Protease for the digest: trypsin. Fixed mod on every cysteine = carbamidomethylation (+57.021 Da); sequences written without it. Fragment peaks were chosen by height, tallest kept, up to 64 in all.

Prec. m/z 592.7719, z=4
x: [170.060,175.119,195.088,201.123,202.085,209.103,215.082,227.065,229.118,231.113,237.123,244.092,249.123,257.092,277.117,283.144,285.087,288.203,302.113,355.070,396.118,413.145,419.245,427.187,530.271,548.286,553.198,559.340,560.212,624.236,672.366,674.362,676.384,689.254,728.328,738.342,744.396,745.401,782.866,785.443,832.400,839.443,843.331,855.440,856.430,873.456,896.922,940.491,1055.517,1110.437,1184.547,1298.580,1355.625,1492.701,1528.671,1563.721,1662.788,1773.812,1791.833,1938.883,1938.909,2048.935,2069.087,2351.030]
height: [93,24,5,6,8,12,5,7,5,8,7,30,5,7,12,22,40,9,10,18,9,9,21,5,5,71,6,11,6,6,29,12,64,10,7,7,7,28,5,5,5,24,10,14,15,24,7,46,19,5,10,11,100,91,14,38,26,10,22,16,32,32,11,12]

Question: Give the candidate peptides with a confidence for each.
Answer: WDQFEVAHGNEDTYKEMLR (99%)

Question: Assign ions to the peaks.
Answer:
175.119 → y1
195.088 → internal HG
201.123 → internal EV-CO
209.103 → internal AH
229.118 → internal EV
244.092 → internal DQ
249.123 → internal FE-CO
277.117 → internal FE
288.203 → y2
302.113 → b2
413.145 → b3-NH3
419.245 → y3
530.271 → y4-H2O
548.286 → y4
560.212 → b4-NH3
676.384 → y5
689.254 → b5-NH3
839.443 → y6
940.491 → y7
1055.517 → y8
1355.625 → y11
1563.721 → y13
1662.788 → y14
1773.812 → y15-H2O
1791.833 → y15
1938.909 → y16
2048.935 → y17-H2O

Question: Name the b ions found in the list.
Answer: b2.

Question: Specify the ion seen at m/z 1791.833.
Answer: The ion y15 accounts for m/z 1791.833: the last 15 residues (EVAHGNEDTYKEMLR), charge 1+.

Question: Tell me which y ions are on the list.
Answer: y1, y2, y3, y4, y5, y6, y7, y8, y11, y13, y14, y15 and y16.